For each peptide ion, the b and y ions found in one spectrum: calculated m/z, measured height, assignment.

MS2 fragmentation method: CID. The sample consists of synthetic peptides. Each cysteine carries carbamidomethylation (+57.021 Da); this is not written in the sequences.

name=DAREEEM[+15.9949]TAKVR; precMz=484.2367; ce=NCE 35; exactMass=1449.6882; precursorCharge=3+
175.1190=200 <y1+> / 274.1874=300 <y2+> /
287.6872=200 <y5++> / 343.1725=100 <b3+> /
361.2049=799 <y6++> / 365.6537=100 <b6++> /
402.2823=799 <y3+> / 425.7262=400 <y7++> /
439.1714=200 <b7++> / 472.2150=799 <b4+> /
473.3195=799 <y4+> / 554.7688=100 <y9++> /
574.3671=799 <y5+> / 601.2576=600 <b5+> /
638.7955=100 <b11++> / 730.3002=999 <b6+>
//

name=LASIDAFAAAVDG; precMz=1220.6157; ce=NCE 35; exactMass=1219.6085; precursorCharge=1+
432.2089=20 <y5+> / 571.3086=10 <b6+> /
650.3144=20 <y7+> / 718.3770=30 <b7+> /
721.3515=10 <y8+> / 789.4141=60 <b8+> /
836.3785=10 <y9+> / 860.4512=150 <b9+> /
931.4883=440 <b10+> / 1030.5568=999 <b11+> /
1145.5837=629 <b12+>
//

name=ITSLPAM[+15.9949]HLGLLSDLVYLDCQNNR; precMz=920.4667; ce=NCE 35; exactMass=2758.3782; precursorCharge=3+
289.1619=30 <y2+> / 403.2048=80 <y3+> /
403.6641=20 <y6++> / 415.2551=30 <b4+> /
460.2061=20 <y7++> / 512.3079=10 <b5+> /
531.2634=100 <y4+> / 541.7378=60 <y8++> /
583.3450=20 <b6+> / 591.2720=60 <y9++> /
632.3601=60 <b12++> / 647.8141=20 <y10++> /
675.8762=30 <b13++> / 691.2940=609 <y5+> /
705.3275=10 <y11++> / 730.3804=40 <b7+> /
733.3896=170 <b14++> / 748.8436=60 <y12++> /
789.9316=310 <b15++> / 805.3856=100 <y13++> /
806.3210=969 <y6+> / 839.4658=290 <b16++> /
861.9276=100 <y14++> / 867.4393=50 <b8+> /
890.4384=60 <y15++> / 946.9803=20 <y16++> /
977.5396=330 <b18++> / 980.5234=30 <b9+> /
1015.5098=20 <y17++> / 1035.0530=490 <b19++> /
1037.5448=70 <b10+> / 1082.4684=999 <y8+> /
1089.0276=20 <y18++> / 1115.0684=170 <b20++> /
1124.5461=30 <y19++> / 1150.6289=80 <b11+> /
1173.0725=420 <y20++> / 1179.0977=300 <b21++> /
1181.5367=320 <y9+> / 1229.6145=50 <y21++> /
1236.1191=260 <b22++> / 1263.7130=130 <b12+> /
1273.1305=90 <y22++> / 1293.1405=200 <b23++> /
1294.6208=110 <y10+> / 1323.6543=30 <y23++> /
1350.7450=20 <b13+> / 1409.6478=30 <y11+> /
1465.7720=30 <b14+> / 1496.6798=40 <y12+> /
1578.8560=40 <b15+> / 1677.9244=70 <b16+>
//

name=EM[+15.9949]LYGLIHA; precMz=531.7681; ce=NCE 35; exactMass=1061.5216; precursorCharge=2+
227.1139=120 <y2+> / 277.0853=40 <b2+> /
340.1979=300 <y3+> / 390.1693=30 <b3+> /
393.7291=40 <y7++> / 453.2820=190 <y4+> /
467.2468=20 <y8++> / 487.2442=80 <b8++> /
510.3035=999 <y5+> / 553.2327=20 <b4+> /
673.3668=380 <y6+> / 723.3382=10 <b6+> /
786.4509=180 <y7+> / 836.4222=20 <b7+>
//

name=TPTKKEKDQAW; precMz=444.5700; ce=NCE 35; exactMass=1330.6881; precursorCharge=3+
199.1077=50 <b2+> / 205.0972=260 <y1+> /
276.1343=30 <y2+> / 343.1976=20 <b6++> /
404.1928=20 <y3+> / 407.2451=10 <b7++> /
428.2504=30 <b4+> / 464.7585=80 <b8++> /
516.7773=20 <y8++> / 519.2198=10 <y4+> /
528.7878=60 <b9++> / 556.3453=240 <b5+> /
564.3064=999 <b10++> / 567.3011=300 <y9++> /
615.8275=350 <y10++> / 647.3148=20 <y5+> /
776.3574=10 <y6+>
//

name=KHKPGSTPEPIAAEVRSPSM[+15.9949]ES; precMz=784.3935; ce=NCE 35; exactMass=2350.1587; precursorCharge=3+
235.0925=14 <y2+> / 266.1612=84 <b2+> /
274.6688=14 <b5++> / 368.7086=14 <b7++> /
382.1279=28 <y3+> / 394.2561=70 <b3+> /
454.7108=42 <y8++> / 469.1599=42 <y4+> /
481.7563=253 <b9++> / 519.2321=28 <y9++> /
530.2827=56 <b10++> / 548.3303=84 <b5+> /
566.2126=281 <y5+> / 586.8248=816 <b11++> /
590.2692=70 <y11++> / 622.3433=929 <b12++> /
635.3624=113 <b6+> / 646.8112=42 <y12++> /
653.2447=366 <y6+> / 657.8619=774 <b13++> /
695.3376=493 <y13++> / 722.3832=999 <b14++> /
736.4100=225 <b7+> / 759.8589=56 <y14++> /
771.9174=689 <b15++> / 808.3853=127 <y15++> /
809.3458=521 <y7+> / 833.4628=14 <b8+> /
849.9680=830 <b16++> / 858.9091=42 <y16++> /
893.4839=563 <b17++> / 902.4251=28 <y17++> /
908.4142=591 <y8+> / 930.9359=28 <y18++> /
942.0103=84 <b18++> / 962.5054=450 <b9+> /
979.4622=267 <y19++> / 985.5264=169 <b19++> /
1037.4568=422 <y9+> / 1043.5096=239 <y20++> /
1059.5582=535 <b10+> / 1108.4939=493 <y10+> /
1112.0392=535 <y21++> / 1123.5653=56 <b21++> /
1172.6422=113 <b11+> / 1179.5310=549 <y11+> /
1243.6793=56 <b12+> / 1292.6151=28 <y12+> /
1314.7164=14 <b13+> / 1389.6678=99 <y13+>
//

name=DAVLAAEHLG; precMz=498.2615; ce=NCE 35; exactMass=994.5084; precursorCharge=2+
187.0713=150 <b2+> / 189.1234=60 <y2+> /
286.1397=500 <b3+> / 326.1823=120 <y3+> /
355.6952=30 <y7++> / 399.2238=340 <b4+> /
404.2034=90 <b8++> / 405.2294=200 <y8++> /
440.7480=30 <y9++> / 455.2249=230 <y4+> /
460.7455=100 <b9++> / 470.2609=440 <b5+> /
526.2620=500 <y5+> / 541.2980=170 <b6+> /
597.2991=749 <y6+> / 670.3406=110 <b7+> /
710.3832=999 <y7+> / 807.3995=350 <b8+> /
809.4516=130 <y8+>
//

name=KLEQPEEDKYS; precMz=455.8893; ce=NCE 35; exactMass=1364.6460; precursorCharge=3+
199.1077=70 <y3++> / 242.1863=40 <b2+> /
250.1474=20 <b4++> / 269.1132=10 <y2+> /
298.6738=90 <b5++> / 321.1425=50 <y5++> /
363.1951=559 <b6++> / 371.2289=150 <b3+> /
397.2082=20 <y3+> / 427.7163=210 <b7++> /
434.1902=579 <y7++> / 485.2298=20 <b8++> /
498.2195=90 <y8++> / 499.2875=709 <b4+> /
512.2351=260 <y4+> / 549.2773=60 <b9++> /
562.7407=20 <y9++> / 596.3402=20 <b5+> /
619.2828=20 <y10++> / 630.8090=559 <b10++> /
641.2777=999 <y5+> / 725.3828=70 <b6+> /
770.3203=30 <y6+> / 867.3730=20 <y7+> /
1097.5474=20 <b9+>
//

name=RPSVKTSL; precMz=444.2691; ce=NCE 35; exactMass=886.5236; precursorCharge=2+
132.1019=20 <y1+> / 219.1339=240 <y2+> /
220.6344=20 <b4++> / 254.1611=90 <b2+> /
274.1761=10 <y5++> / 284.6819=90 <b5++> /
317.6921=220 <y6++> / 320.1816=70 <y3+> /
335.2057=190 <b6++> / 341.1932=50 <b3+> /
366.2185=20 <y7++> / 378.7218=410 <b7++> /
448.2766=30 <y4+> / 568.3566=999 <b5+> /
634.3770=30 <y6+> / 669.4042=220 <b6+> /
731.4298=90 <y7+> / 756.4363=20 <b7+>
//

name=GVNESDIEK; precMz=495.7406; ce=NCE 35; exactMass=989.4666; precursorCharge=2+
147.1128=20 <y1+> / 157.0972=120 <b2+> /
271.1401=60 <b3+> / 276.1554=50 <y2+> /
389.2395=20 <y3+> / 400.1827=150 <b4+> /
417.6956=969 <y7++> / 467.2298=20 <y8++> /
487.2147=569 <b5+> / 504.2664=60 <y4+> /
591.2985=330 <y5+> / 602.2416=10 <b6+> /
715.3257=50 <b7+> / 720.3410=210 <y6+> /
834.3840=999 <y7+> / 844.3683=80 <b8+>
//

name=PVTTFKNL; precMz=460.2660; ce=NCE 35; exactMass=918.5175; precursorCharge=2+
197.1284=300 <b2+> / 246.1448=80 <y2+> /
298.1761=110 <b3+> / 337.6972=20 <b6++> /
374.2398=40 <y3+> / 394.7187=90 <b7++> /
399.2238=40 <b4+> / 521.3082=100 <y4+> /
546.2922=70 <b5+> / 622.3559=150 <y5+> /
674.3872=170 <b6+> / 723.4036=999 <y6+> /
788.4301=40 <b7+> / 822.4720=50 <y7+>
//